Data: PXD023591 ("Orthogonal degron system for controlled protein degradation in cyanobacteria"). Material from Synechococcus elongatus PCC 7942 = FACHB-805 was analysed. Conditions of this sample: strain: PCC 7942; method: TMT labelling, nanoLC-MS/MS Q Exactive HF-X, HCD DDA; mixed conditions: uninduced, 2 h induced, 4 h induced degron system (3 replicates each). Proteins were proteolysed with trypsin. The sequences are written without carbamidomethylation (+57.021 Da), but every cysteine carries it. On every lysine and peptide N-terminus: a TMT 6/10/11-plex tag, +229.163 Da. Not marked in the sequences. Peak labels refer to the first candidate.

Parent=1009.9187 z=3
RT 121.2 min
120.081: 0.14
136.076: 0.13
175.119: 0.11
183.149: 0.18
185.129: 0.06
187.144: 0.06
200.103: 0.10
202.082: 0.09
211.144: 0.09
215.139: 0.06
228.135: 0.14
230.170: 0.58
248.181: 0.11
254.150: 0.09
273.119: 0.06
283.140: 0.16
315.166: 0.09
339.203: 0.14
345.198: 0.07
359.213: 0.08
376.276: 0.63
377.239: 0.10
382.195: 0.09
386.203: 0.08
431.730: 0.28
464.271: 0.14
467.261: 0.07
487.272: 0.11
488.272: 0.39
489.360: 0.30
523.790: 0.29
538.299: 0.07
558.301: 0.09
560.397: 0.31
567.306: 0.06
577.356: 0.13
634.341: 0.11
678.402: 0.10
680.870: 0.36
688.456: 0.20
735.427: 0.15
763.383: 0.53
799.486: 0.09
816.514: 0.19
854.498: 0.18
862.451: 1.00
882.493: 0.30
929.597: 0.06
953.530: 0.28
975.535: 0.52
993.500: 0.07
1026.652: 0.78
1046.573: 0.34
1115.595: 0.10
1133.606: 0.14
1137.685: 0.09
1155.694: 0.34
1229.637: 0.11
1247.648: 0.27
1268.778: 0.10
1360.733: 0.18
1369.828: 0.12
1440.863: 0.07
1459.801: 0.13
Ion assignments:
| m/z | ion |
|---|---|
| 376.276 | y1 +K |
| 489.360 | y2 +L |
| 560.397 | y3 +A |
| 688.456 | y4 +Q |
| 816.514 | y5 +Q |
| 929.597 | y6 +I |
| 1026.652 | y7 +P |
| 1155.694 | y8 +E |
| 1268.778 | y9 +I |
| 1369.828 | y10 +T |
| 1440.863 | y11 +A |
| 359.213 | b1 +E |
| 487.272 | b2 +Q |
| 634.341 | b3 +F |
| 763.383 | b4 +E |
| 862.451 | b5 +V |
| 975.535 | b6 +L |
| 1046.573 | b7 +A |
| 1133.606 | b8 +S |
| 1247.648 | b9 +N |
| 1360.733 | b10 +L |
| 1459.801 | b11 +V |
| 799.486 | y5-NH3 |
| 1137.685 | y8-H2O |
| 1115.595 | b8-H2O |
| 1229.637 | b9-H2O |
| 183.149 | int. PI-CO |
| 185.129 | int. LA |
| 187.144 | int. TI-CO |
| 200.103 | int. QA |
| 202.082 | int. SN |
| 211.144 | int. PI |
| 215.139 | int. TI |
| 228.135 | int. NL |
| 273.119 | int. ASN |
| 315.166 | int. SNL |
| 339.203 | int. PIQ |
| 386.203 | int. LASN |
| 467.261 | int. PIQQ |
| 538.299 | int. PIQQA |
| 120.081 | imm(F) |
| 230.170 | whole tag |
Putative peptide: EQFEVLASNLVQATIEPIQQALK
Confidence: fairly confident
PTMs: only the fixed ones
Formula: C131[13C]8H229N31[15N]2O41
Mass error: +9.4 ppm
Explained intensity: 71%
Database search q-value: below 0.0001
Observed mass: 3026.734 Da